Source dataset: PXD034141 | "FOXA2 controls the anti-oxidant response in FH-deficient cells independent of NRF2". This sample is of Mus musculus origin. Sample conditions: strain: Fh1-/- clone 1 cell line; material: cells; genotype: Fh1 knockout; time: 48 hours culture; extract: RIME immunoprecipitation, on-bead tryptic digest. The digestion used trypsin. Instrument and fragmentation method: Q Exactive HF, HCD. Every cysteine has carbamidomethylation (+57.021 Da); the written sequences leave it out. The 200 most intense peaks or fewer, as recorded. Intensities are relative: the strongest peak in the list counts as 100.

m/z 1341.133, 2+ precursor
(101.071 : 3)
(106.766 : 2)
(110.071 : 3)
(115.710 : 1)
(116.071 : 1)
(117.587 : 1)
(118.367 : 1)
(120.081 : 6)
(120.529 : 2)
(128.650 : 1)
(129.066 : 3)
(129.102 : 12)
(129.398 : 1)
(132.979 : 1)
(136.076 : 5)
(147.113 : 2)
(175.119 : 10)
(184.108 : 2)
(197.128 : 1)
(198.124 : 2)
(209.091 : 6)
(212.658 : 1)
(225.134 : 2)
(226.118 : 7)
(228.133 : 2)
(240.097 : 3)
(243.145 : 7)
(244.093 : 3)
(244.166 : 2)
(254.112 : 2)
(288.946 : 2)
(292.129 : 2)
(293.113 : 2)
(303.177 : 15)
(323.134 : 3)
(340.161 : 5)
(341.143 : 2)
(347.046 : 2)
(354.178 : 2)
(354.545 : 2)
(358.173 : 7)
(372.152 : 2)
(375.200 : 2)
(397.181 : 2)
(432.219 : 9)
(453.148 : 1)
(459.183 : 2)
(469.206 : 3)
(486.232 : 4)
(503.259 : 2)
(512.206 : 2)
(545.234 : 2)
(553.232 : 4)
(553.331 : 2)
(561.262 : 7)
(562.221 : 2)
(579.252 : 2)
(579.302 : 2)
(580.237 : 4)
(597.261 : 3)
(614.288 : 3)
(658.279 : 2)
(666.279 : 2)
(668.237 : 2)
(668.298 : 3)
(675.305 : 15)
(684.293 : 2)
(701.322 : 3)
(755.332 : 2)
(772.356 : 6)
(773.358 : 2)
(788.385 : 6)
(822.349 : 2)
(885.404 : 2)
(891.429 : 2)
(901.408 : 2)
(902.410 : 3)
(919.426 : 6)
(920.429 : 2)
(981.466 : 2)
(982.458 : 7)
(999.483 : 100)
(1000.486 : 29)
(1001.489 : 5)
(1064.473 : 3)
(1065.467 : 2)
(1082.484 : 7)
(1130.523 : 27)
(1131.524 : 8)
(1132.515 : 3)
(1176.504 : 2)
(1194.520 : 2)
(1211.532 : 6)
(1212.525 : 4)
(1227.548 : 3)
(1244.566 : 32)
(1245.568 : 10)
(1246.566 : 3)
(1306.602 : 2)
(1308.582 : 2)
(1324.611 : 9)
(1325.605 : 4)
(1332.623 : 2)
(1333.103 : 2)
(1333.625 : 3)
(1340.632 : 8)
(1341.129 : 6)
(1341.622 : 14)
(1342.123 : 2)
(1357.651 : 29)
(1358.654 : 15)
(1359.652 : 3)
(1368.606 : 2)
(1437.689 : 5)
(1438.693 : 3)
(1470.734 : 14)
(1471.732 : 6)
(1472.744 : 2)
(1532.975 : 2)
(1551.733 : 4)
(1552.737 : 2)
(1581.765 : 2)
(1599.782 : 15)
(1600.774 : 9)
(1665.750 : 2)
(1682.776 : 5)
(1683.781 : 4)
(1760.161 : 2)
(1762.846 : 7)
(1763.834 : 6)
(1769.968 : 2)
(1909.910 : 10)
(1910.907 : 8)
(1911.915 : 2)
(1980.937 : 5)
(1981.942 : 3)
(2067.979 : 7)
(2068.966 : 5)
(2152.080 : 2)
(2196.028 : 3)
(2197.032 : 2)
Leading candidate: NKDQQSAFYEILNMPNLNEEQR (confidence 98%)
Modifications: none
Formula: C114H177N33O40S
Monoisotopic mass: 2680.2551 Da
Bonds covered: 19 of 21
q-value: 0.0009
From protein: Immunoglobulin G-binding protein A (spa, P38507)
Protein positions: 101-122
Measured neutral mass: 2680.251 Da
What each peak is: {"175.119": "y1+", "303.177": "y2+", "432.219": "y3+", "561.262": "y4+", "675.305": "y5+", "788.385": "y6+", "999.483": "y8+", "1130.523": "y9+", "1244.566": "y10+", "1357.651": "y11+", "1470.734": "y12+", "1599.782": "y13+", "1762.846": "y14+", "1909.910": "y15+", "1980.937": "y16+", "2067.979": "y17+", "2196.028": "y18+", "243.145": "b2+", "358.173": "b3+", "486.232": "b4+", "614.288": "b5+", "701.322": "b6+", "772.356": "b7+", "919.426": "b8+", "1082.484": "b9+", "1211.532": "b10+", "1324.611": "b11+", "1437.689": "b12+", "1551.733": "b13+", "1682.776": "b14+", "658.279": "y5-NH3+", "885.404": "y7-NH3+", "981.466": "y8-H2O+", "982.458": "y8-NH3+", "1227.548": "y10-NH3+", "1581.765": "y13-H2O+", "225.134": "b2-H2O+", "226.118": "b2-NH3+", "340.161": "b3-H2O+", "341.143": "b3-NH3+", "469.206": "b4-NH3+", "597.261": "b5-NH3+", "684.293": "b6-NH3+", "755.332": "b7-NH3+", "901.408": "b8-H2O+", "1064.473": "b9-H2O+", "1306.602": "b11-H2O+", "1665.750": "b14-NH3+", "891.429": "a8+", "1332.623": "prec-NH3++", "1341.129": "prec++", "228.133": "internal-LN", "244.093": "internal-DQ", "293.113": "internal-YE", "372.152": "internal-DQQ", "459.183": "internal-DQQS", "101.071": "imm(Q)", "120.081": "imm(F)", "136.076": "imm(Y)", "773.358": "b7+ isotope", "920.429": "b8+ isotope", "1000.486": "y8+ isotope", "1001.489": "y8+ 2nd isotope", "1131.524": "y9+ isotope", "1212.525": "b10+ isotope", "1245.568": "y10+ isotope", "1246.566": "y10+ 2nd isotope", "1325.605": "b11+ isotope", "1341.622": "prec++ isotope", "1342.123": "prec++ 2nd isotope", "1358.654": "y11+ isotope", "1359.652": "y11+ 2nd isotope", "1438.693": "b12+ isotope", "1471.732": "y12+ isotope", "1472.744": "y12+ 2nd isotope", "1552.737": "b13+ isotope", "1600.774": "y13+ isotope", "1683.781": "b14+ isotope", "1910.907": "y15+ isotope", "1911.915": "y15+ 2nd isotope", "1981.942": "y16+ isotope", "2068.966": "y17+ isotope", "2197.032": "y18+ isotope"}